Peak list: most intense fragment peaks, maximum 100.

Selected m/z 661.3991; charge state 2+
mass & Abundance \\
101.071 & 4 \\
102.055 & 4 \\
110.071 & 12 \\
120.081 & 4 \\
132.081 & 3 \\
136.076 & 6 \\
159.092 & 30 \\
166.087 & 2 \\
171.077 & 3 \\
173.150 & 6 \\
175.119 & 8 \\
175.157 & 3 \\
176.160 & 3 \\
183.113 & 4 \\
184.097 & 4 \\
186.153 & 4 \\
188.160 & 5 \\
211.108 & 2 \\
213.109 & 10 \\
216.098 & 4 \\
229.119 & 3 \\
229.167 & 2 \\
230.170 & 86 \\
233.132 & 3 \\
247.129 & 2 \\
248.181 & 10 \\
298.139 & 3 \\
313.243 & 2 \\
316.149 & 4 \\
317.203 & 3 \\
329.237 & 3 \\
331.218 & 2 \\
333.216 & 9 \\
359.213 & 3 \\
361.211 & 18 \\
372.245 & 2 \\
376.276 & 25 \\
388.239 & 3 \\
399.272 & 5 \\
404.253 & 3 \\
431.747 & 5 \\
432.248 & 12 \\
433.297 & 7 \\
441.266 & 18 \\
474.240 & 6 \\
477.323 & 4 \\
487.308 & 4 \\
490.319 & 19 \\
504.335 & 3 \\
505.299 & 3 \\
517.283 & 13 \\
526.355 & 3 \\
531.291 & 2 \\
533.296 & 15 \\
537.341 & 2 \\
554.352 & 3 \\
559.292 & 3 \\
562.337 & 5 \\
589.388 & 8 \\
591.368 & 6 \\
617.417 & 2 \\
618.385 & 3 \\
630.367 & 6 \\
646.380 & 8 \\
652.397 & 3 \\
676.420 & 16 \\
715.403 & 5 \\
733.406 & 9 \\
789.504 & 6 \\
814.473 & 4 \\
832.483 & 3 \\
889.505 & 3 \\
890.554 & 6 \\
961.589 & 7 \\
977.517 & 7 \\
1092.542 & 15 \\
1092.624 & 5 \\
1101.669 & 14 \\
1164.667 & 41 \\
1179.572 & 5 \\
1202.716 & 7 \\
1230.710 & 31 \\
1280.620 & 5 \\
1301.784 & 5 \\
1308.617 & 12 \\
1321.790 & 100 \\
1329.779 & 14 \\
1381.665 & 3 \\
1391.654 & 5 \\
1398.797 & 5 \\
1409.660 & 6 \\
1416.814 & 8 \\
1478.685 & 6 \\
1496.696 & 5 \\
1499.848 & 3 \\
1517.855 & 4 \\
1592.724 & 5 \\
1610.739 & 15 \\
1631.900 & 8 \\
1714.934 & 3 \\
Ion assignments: 376.276 y1 +K(+229.16), 433.297 y2 +G, 490.319 y3 +G, 589.388 y4 +V, 676.420 y5 +S, 789.504 y6 +L, 890.554 y7 +T, 961.589 y8 +A, 361.211 b1 +(+229.16)-M, 432.248 b2 +A, 533.296 b3 +T, 646.380 b4 +L, 733.406 b5 +S, 832.483 b6 +V, 889.505 b7 +G, 715.403 b5-H2O, 814.473 b6-H2O, 333.216 a1, 404.253 a2, 505.299 a3, 618.385 a4, 652.397 parent-H2O^2+, 1321.790 parent, 230.170 tag ion
ID: (+229.16)-MATLSVGGK(+229.16) - 99%
Modified residues: a TMT 6/10/11-plex tag on the N-terminus and a TMT 6/10/11-plex tag on K9
Theoretical neutral mass: 1320.7841 Da
Precursor mass error: -0.3 ppm
Share of listed intensity explained: 43%
Backbone bonds with an ion: 8 of 8
Organism: Homo sapiens
Neutral mass: 1320.784 Da

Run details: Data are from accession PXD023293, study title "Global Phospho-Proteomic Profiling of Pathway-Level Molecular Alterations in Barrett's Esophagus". Sample origin: Homo sapiens. Sample details: material: esophageal biopsy; multiplexed: Barrett's esophagus, paired adjacent normal and non-Barrett's control biopsies. The proteins underwent trypsin digestion. The data come from Q Exactive HF-X. Processing: isotope clusters collapsed and converted to charge 1; other peaks left as measured.